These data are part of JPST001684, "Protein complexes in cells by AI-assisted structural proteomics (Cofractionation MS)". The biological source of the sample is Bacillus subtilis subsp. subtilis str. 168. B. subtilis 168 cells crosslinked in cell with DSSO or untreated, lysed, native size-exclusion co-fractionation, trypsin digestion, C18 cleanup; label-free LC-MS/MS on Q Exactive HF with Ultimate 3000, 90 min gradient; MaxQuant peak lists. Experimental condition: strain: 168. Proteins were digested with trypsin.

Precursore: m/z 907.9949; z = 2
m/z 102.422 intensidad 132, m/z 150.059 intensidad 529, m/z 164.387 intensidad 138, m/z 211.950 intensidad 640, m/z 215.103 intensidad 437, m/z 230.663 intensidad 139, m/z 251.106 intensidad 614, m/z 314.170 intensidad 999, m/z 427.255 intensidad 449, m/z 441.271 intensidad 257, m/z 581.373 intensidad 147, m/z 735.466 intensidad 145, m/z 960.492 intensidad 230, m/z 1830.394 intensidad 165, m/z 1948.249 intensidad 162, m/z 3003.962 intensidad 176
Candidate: DVVLLDVTPLSLGIETM (confidence 0.90)
Formula: C81H139N17O27S | Calculated monoisotopic mass: 1813.9747 Da | Mass error: +0.3 ppm | Intensity explained: 61% | Bonds covered: 5 of 16 | Protein match: Chaperone protein DnaK (dnaK, P17820) | Position in protein: 358-374 | Organism: Bacillus subtilis | Termini: one end was not made by the enzyme
Peaks accounted for:
m/z 102.422 intensidad 132 [?], m/z 150.059 intensidad 529 [y1], m/z 164.387 intensidad 138 [?], m/z 211.950 intensidad 640 [?], m/z 215.103 intensidad 437 [b2], m/z 230.663 intensidad 139 [?], m/z 251.106 intensidad 614 [y2], m/z 314.170 intensidad 999 [b3], m/z 427.255 intensidad 449 [b4], m/z 441.271 intensidad 257 [internal-VLLD], m/z 581.373 intensidad 147 [?], m/z 735.466 intensidad 145 [?], m/z 960.492 intensidad 230 [?], m/z 1830.394 intensidad 165 [?], m/z 1948.249 intensidad 162 [?], m/z 3003.962 intensidad 176 [?]